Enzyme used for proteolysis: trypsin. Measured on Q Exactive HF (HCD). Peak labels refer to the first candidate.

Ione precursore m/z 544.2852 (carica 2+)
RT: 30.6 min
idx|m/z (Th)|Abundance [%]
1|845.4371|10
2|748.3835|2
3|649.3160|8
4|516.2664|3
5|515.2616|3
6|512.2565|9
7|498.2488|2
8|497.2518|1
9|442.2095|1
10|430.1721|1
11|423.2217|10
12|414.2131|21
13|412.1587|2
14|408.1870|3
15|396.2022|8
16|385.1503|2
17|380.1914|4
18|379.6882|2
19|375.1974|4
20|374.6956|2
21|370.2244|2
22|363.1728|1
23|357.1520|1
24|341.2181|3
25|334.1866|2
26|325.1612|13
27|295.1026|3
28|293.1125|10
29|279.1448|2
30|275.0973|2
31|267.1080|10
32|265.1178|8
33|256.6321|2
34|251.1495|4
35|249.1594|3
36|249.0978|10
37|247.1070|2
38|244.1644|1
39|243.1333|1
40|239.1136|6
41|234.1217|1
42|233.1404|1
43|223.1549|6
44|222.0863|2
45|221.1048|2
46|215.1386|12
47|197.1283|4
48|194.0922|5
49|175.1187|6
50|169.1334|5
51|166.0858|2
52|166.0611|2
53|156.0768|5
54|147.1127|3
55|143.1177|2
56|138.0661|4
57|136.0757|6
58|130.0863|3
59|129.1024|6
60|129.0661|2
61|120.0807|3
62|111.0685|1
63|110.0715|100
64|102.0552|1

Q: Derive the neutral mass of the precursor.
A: With 1.00728 as the proton mass, (m/z − 1.00728) × 2 = 1086.556 Da.

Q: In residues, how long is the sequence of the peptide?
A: 9 residues.

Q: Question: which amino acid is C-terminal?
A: Arginine, written R.

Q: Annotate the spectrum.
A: 175.12 y1 +R, 375.20 y3 +AE, 512.26 y4 +H, 256.63 y4++, 649.32 y5 +H, 325.16 y5++, 748.38 y6 +V, 374.70 y6++, 845.44 y7 +P, 423.22 y7++, 243.13 b2 +EI, 414.21 y7-H2O++, 102.06 a1, 215.14 a2, 169.13 internal PV-CO, 197.13 internal PV, 334.19 internal PVH, 110.07 immonium H

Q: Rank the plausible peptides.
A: EIPVHHAER (confidence 0.99)

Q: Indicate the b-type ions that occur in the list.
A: b2.

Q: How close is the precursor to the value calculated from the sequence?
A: -1.1 ppm, based on a calculated m/z of 544.2858.

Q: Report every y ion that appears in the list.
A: y1, y3, y4, y5, y6 and y7.